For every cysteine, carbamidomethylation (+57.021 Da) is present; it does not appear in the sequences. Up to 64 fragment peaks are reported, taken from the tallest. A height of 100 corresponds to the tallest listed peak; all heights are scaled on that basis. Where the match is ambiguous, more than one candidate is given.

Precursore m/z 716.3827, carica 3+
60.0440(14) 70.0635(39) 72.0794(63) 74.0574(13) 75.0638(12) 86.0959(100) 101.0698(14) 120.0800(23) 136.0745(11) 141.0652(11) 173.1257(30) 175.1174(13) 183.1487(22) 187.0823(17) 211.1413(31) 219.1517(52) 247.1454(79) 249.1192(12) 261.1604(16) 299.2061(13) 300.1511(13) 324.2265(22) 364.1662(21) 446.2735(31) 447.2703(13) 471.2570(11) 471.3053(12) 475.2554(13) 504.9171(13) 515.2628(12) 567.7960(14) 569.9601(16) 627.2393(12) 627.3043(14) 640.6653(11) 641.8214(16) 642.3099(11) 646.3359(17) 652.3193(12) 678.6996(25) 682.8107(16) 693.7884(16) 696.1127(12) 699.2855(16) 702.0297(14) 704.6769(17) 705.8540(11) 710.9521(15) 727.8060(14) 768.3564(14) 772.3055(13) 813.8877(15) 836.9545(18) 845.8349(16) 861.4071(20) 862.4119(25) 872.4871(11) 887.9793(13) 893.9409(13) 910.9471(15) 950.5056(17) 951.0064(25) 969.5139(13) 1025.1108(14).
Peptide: no reliable match

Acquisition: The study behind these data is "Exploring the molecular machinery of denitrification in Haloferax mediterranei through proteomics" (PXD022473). The biological source of the sample is Haloferax mediterranei ATCC 33500. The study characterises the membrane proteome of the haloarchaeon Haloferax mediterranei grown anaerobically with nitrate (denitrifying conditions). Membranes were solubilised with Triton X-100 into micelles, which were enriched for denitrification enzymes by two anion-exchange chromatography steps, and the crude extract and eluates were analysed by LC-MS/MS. Recorded for this sample: strain: R-4 (ATCC 33500); material: membrane fraction (detergent micelles); genotype: wild type; treatment: anaerobic with 50 mM nitrate (denitrifying); time: 6 days anaerobic incubation; medium: 20% salt water with 0.5% yeast extract; extract: Triton X-100 solubilised membrane proteins; method: reversed-phase peptide LC, positive ESI QTOF, Auto MS/MS. The enzyme used for digestion was trypsin. Fragmentation mode: CID.